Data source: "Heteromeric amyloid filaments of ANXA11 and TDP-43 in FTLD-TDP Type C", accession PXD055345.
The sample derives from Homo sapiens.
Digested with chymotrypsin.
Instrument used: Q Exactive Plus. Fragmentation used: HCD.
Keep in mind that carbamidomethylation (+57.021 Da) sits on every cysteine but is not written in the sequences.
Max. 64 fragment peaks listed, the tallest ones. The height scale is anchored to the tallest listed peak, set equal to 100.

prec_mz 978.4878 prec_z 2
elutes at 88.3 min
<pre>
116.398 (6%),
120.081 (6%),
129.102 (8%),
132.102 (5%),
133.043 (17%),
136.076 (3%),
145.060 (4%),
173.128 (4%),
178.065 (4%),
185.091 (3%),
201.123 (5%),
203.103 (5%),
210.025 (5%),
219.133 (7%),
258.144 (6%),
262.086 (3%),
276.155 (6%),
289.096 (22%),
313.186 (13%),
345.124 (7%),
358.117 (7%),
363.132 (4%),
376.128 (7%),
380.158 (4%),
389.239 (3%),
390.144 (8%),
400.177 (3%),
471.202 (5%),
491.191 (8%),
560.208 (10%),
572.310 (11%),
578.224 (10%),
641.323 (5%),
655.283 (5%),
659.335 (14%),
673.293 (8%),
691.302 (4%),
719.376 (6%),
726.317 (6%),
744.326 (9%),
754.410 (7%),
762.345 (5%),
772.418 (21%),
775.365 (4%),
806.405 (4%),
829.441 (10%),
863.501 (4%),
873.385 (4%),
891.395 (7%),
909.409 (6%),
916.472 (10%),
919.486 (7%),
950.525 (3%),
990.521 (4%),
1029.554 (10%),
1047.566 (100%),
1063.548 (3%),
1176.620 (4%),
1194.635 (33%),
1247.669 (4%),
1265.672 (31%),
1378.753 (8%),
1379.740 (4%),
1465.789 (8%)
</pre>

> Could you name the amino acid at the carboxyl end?
L/I (leucine or isoleucine).

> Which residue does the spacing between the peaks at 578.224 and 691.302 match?
They sit 113.078 apart, and that matches leucine or isoleucine (L/I) (residue mass 113.084).

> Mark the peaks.
120.081 (imm F); 132.102 (y1); 133.043 (imm C(cam)); 145.060 (internal GS); 185.091 (b2-H2O); 201.123 (y2-H2O); 203.103 (b2); 219.133 (y2); 258.144 (y3-H2O); 262.086 (internal TC); 276.155 (y3); 289.096 (internal CQ); 313.186 (internal PSK); 345.124 (b3-H2O); 358.117 (internal CQS-H2O); 363.132 (b3); 376.128 (internal CQS); 389.239 (y4); 390.144 (internal TCQ); 491.191 (b4); 560.208 (b5-H2O); 578.224 (b5); 673.293 (b6-H2O); 691.302 (b6); 744.326 (b7-H2O); 762.345 (b7); 775.365 (b15-H2O++); 891.395 (b8-H2O); 909.409 (b8); 1029.554 (y11-H2O); 1047.566 (y11); 1176.620 (y12-H2O); 1194.635 (y12); 1247.669 (y13-H2O); 1265.672 (y13); 1378.753 (y14); 1465.789 (y15)

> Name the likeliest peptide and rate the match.
* TTCQSIAFPSKTSASIGSL - confident

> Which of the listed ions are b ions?
b2, b3, b4, b5, b6, b7 and b8.

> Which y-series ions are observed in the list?
y1, y2, y3, y4, y11, y12, y13, y14 and y15.

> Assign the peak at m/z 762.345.
Assignment for m/z 762.345: b7, i.e. the first 7 residues (TTCQSIA), charge 1+.

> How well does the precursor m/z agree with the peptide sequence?
Against the calculated m/z of 978.4908, the error is -3.0 ppm.